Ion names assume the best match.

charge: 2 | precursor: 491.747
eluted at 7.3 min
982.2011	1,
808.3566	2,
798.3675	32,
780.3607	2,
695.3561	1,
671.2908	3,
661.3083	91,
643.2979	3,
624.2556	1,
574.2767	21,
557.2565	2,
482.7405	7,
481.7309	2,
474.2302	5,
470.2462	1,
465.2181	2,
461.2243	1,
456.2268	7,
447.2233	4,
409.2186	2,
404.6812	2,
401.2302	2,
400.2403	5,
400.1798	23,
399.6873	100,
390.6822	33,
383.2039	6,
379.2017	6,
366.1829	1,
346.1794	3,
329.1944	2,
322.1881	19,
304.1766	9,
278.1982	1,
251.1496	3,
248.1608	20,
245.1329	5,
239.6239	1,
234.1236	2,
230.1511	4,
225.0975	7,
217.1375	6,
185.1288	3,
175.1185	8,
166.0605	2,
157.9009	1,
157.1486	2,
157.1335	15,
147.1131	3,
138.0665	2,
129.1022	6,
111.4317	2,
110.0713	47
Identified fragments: [(175.1185, "y1 +R"), (574.2767, "y4 +C[+71.0371]PQ"), (661.3083, "y5 +S"), (798.3675, "y6 +H"), (399.6873, "y6++"), (456.2268, "y7++ +L"), (185.1288, "b2 +AL"), (322.1881, "b3 +H"), (409.2186, "b4 +S"), (383.2039, "y3-NH3"), (557.2565, "y4-NH3"), (643.2979, "y5-H2O"), (780.3607, "y6-H2O"), (390.6822, "y6-H2O++"), (447.2233, "y7-H2O++"), (304.1766, "b3-H2O"), (157.1335, "a2"), (482.7405, "precursor-H2O++"), (225.0975, "int. HS"), (251.1496, "int. LH"), (110.0713, "imm(H)")]
Proposed sequence: ALHSC[+71.0371]PQR (0.75)
Observed mass: 981.479 Da

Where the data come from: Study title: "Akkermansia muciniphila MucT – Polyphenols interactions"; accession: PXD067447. Sample species: Akkermansia muciniphila ATCC BAA-835. Experimental condition: strain: MucT (ATCC BAA-835); material: cells; medium: basal medium; treatment: vehicle control; time: 21 h. Proteolytic enzyme: trypsin. Instrument used: Orbitrap Exploris 480. Fragmentation used: HCD.